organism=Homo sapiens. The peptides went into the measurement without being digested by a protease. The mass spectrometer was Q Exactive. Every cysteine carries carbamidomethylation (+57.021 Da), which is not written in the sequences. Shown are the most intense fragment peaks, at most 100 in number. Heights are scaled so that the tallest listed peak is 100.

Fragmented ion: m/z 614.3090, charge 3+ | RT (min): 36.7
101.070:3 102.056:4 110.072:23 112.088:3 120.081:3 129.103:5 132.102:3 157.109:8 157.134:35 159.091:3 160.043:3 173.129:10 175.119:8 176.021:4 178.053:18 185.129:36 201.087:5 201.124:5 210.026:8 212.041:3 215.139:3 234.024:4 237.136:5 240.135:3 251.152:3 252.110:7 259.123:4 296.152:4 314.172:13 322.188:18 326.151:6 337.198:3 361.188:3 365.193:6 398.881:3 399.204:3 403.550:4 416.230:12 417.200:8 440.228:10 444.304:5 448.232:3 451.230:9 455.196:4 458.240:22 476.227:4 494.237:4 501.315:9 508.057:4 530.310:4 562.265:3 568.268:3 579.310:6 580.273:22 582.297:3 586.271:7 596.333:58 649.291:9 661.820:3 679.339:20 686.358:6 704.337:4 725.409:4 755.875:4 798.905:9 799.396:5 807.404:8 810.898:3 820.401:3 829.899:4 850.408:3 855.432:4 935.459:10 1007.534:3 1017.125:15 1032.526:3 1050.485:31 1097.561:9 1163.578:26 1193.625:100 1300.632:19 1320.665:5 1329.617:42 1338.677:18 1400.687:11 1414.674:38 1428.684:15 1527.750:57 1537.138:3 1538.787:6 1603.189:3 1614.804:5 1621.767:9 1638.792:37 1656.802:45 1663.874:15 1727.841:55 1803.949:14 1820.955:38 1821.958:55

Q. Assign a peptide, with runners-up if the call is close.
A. {"LAELGGHLDQQVEEFR": "99%"}

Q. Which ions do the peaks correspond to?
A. {"y1": 175.119, "y2": 322.188, "y3": 451.230, "y4": 580.273, "y5": 679.339, "y6": 807.404, "y7": 935.459, "y8": 1050.485, "y9": 1163.578, "y10": 1300.632, "y12": 1414.674, "y13": 1527.750, "y14": 1656.802, "y15": 1727.841, "b2": 185.129, "b3": 314.172, "y1-18": 157.109, "y4-18": 562.265, "y13-17(2+)": 755.875, "y14-18": 1638.792, "a2": 157.134, "AE internal": 201.087, "HL internal": 251.152, "GGH internal": 252.110, "LGGH internal": 365.193, "HLDQ internal": 494.237, "imm. Q": 101.070, "imm. E": 102.056, "imm. H": 110.072, "imm. R-17": 112.088, "imm. F": 120.081}

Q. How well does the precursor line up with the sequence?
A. Error -3.4 ppm vs. calculated m/z 614.3111.

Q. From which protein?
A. Apolipoprotein A-IV (APOA4, P06727), residues 289 to 304.

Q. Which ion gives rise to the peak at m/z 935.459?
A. The peak at m/z 935.459 comes from y7, that is, the last 7 residues (QQVEEFR), charge 1+.